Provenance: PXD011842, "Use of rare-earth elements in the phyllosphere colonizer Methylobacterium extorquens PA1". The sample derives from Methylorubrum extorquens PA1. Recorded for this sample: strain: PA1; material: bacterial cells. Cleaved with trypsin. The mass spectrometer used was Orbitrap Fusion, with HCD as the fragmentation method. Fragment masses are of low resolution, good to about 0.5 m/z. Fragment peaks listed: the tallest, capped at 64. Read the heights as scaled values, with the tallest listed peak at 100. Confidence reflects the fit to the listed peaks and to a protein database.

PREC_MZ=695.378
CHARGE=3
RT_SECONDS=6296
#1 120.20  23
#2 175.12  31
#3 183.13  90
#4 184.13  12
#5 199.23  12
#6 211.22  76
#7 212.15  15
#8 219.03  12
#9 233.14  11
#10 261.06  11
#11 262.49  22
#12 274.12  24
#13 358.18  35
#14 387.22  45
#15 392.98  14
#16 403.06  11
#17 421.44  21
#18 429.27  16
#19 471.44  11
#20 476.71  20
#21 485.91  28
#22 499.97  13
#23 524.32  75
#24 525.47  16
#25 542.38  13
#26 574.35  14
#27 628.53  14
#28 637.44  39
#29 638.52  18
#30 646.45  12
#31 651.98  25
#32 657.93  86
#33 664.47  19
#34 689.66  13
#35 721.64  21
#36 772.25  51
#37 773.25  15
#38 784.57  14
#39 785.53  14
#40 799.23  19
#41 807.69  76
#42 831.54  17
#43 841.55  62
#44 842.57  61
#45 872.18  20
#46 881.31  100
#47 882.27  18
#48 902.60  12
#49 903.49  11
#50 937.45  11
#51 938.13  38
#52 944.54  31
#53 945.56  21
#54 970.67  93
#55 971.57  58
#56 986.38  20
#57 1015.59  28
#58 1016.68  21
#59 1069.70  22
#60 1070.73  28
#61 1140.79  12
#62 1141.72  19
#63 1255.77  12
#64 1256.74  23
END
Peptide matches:
1. IPLFATDADAVEGFLHLVR (99%)
Elemental formula: C97H150N24O27
Calculated mass: 2083.1102 Da
Share of listed intensity explained: 70%
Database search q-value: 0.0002
Interpreted peaks: 120.20 is immonium F; 175.12 is y1; 183.13 is a2; 211.22 is b2; 274.12 is y2; 387.22 is y3; 392.98 is y6^2; 421.44 is y7^2; 471.44 is b4; 485.91 is y8^2; 524.32 is y4; 525.47 is y4 iso1; 542.38 is b5; 628.53 is y11^2; 637.44 is y5; 638.52 is y5 iso1; 657.93 is y18^3; 689.66 is parent-H2O^3; 721.64 is y13^2; 772.25 is y14^2; 784.57 is y6; 807.69 is y15^2; 841.55 is y7; 881.31 is y16^2; 937.45 is y17^2; 944.54 is b9; 945.56 is b9 iso1; 970.67 is y8; 971.57 is y8 iso1; 986.38 is y18^2; 1015.59 is b10; 1016.68 is b10 iso1; 1069.70 is y9; 1140.79 is y10; 1255.77 is y11